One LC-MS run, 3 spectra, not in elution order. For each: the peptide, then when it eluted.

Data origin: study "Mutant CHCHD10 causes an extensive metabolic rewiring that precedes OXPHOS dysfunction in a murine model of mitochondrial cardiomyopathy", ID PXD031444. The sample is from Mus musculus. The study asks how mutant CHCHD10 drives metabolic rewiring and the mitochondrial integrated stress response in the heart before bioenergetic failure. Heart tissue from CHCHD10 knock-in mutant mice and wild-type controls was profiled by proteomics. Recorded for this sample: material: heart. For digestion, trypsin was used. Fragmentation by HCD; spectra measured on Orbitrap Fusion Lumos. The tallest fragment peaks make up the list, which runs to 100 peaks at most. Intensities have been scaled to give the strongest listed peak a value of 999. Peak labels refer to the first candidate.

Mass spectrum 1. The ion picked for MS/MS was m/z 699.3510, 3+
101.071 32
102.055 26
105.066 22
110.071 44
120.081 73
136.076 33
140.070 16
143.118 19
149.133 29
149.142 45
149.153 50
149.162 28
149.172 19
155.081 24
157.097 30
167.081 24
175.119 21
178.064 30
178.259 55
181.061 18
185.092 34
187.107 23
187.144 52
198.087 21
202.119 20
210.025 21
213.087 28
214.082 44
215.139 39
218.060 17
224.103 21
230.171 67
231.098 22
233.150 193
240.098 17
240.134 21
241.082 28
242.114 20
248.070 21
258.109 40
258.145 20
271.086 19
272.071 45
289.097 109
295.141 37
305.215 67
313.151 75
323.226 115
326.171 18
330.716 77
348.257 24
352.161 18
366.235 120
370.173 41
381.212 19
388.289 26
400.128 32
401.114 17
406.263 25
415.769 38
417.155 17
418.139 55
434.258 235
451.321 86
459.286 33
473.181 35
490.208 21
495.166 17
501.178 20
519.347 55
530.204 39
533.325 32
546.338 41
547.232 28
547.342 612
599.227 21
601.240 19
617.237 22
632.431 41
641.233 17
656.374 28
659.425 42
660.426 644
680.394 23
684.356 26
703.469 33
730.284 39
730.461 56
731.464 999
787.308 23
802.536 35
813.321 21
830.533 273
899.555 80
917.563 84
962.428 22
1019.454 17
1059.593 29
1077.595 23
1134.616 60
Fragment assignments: imm(Q) at 101.071, imm(E) at 102.055, internal GP at 155.081, internal PS-CO at 157.097, internal PS-H2O at 167.081, internal PS at 185.092, internal VS at 187.107, internal ET-H2O at 213.087, y2-H2O at 215.139, internal C(cam)G at 218.060, internal GPS-H2O at 224.103, internal ET at 231.098, y2 at 233.150, internal QE-H2O at 240.098, internal AVS-H2O at 240.134, internal GPS at 242.114, internal SC(cam) at 248.070, internal QE at 258.109, internal AVS at 258.145, internal QC(cam) at 289.097, internal PSQ-H2O at 295.141, intact tag at 305.215, internal PSQ at 313.151, internal GPSQ at 370.173, internal C(cam)QE-H2O at 400.128, a1 at 406.263, internal QC(cam)Q at 417.155, internal C(cam)QE at 418.139, b1 at 434.258, internal PSQC(cam) at 473.181, a2 at 519.347, b2 at 547.342, internal PSQC(cam)Q at 601.240, a3 at 632.431, b3 at 660.426, a4 at 703.469, internal PSQC(cam)QE at 730.284, b4 at 731.464, a5 at 802.536, b5 at 830.533, b6-H2O at 899.555, b6 at 917.563, y8 at 962.428, y9 at 1019.454, b7-H2O at 1059.593, b7 at 1077.595, b8 at 1134.616
Likeliest peptide: (tmtpro)-EIIAVSC(cam)GPSQC(cam)QETI
Posterior probability: 99%
RT: 66.6 min

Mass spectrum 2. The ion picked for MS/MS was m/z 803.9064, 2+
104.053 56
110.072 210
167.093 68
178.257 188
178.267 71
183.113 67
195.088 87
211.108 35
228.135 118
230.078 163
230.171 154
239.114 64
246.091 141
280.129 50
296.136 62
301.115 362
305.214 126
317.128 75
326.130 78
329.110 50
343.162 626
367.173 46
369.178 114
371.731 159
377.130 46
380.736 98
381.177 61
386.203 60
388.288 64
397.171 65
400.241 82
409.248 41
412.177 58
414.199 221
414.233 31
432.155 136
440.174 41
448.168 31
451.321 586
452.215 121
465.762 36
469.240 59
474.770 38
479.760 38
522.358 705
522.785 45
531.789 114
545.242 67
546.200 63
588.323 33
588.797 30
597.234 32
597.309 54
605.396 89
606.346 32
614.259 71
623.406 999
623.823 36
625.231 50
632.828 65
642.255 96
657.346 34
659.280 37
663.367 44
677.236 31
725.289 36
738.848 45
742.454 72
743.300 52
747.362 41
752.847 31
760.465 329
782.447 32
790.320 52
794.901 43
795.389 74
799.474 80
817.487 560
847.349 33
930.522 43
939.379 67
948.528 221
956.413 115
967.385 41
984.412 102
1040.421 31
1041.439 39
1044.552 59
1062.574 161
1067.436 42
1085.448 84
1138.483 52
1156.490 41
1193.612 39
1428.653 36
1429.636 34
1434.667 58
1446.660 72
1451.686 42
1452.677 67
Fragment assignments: imm(M) at 104.053, imm(H) at 110.072, internal GH-CO at 167.093, internal GH at 195.088, b2-NH3 at 211.108, b2 at 228.135, internal ND at 230.078, internal HT at 239.114, internal MN at 246.091, internal GHT at 296.136, internal NDA at 301.115, intact tag at 305.214, internal AMN at 317.128, internal MGH at 326.130, b3 at 343.162, internal GHTA at 367.173, internal MNM at 377.130, a4 at 386.203, b4-NH3 at 397.171, b4 at 414.199, internal NDAM at 432.155, internal NMGH at 440.174, internal AMNM at 448.168, y1 at 451.321, y6-H2O 2+ at 465.762, y6 2+ at 474.770, y2 at 522.358, y7-H2O 2+ at 522.785, y7 2+ at 531.789, b5 at 545.242, y8-NH3 2+ at 588.797, y8 2+ at 597.309, y3-H2O at 605.396, y3 at 623.406, y9-H2O 2+ at 623.823, y9 2+ at 632.828, b6-NH3 at 642.255, b6 at 659.280, y11-NH3 2+ at 738.848, y4-H2O at 742.454, y11 2+ at 747.362, y4 at 760.465, b7 at 790.320, prec-H2O 2+ at 794.901, prec-NH3 2+ at 795.389, y5-H2O at 799.474, y5 at 817.487, b8 at 847.349, y6-H2O at 930.522, y6 at 948.528, a9 at 956.413, b9-NH3 at 967.385, b9 at 984.412, y7-H2O at 1044.552, y7 at 1062.574, b10-H2O at 1067.436, b10 at 1085.448, b11-H2O at 1138.483, b11 at 1156.490, y8 at 1193.612
Likeliest peptide: INDAMNMGHTAK(tmtpro)
Posterior probability: 99%
RT: 19.0 min

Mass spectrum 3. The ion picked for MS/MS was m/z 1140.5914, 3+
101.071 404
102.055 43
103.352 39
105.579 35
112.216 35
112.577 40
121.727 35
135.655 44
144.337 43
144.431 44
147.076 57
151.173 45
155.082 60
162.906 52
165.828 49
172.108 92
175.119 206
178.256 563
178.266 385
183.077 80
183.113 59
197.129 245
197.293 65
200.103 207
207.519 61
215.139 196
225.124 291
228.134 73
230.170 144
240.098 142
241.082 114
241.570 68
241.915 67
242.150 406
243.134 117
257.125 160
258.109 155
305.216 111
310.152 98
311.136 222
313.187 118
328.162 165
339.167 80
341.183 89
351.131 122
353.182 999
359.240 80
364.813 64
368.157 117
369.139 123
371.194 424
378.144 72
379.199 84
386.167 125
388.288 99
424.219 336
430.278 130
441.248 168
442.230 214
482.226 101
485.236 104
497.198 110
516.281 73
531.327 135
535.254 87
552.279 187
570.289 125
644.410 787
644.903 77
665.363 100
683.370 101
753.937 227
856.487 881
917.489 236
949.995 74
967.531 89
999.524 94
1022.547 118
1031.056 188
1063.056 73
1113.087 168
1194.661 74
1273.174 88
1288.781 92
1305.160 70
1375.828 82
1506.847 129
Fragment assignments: imm(Q) at 101.071, a1 at 102.055, internal QA-CO at 172.108, y1 at 175.119, internal QA at 200.103, a2 at 215.139, b2-H2O at 225.124, internal QV at 228.134, internal QE-H2O at 240.098, internal LQ at 242.150, b2 at 243.134, internal QQ at 257.125, internal QE at 258.109, intact tag at 305.216, internal LQA at 313.187, internal QAQ at 328.162, b3-H2O at 353.182, y3 at 359.240, internal QEQ-H2O at 368.157, b3 at 371.194, internal QEQ at 386.167, b4-H2O at 424.219, y4 at 430.278, internal LQAQ at 441.248, b4 at 442.230, internal EQQV at 485.236, y5 at 531.327, b5-H2O at 552.279, b5 at 570.289, y6 at 644.410, y9 2+ at 644.903, b6-H2O at 665.363, b6 at 683.370, y11 2+ at 753.937, y8 at 856.487, y16-CH4SO 2+ at 1031.056, y16 2+ at 1063.056, y20-CH4SO 2+ at 1273.174, y9 at 1288.781, y20 2+ at 1305.160, y10 at 1375.828, y11 at 1506.847
Likeliest peptide: ELQAQLQEQQVQVEM(ox)DMSK(tmtpro)PDLTAALR
Posterior probability: 98%
RT: 75.7 min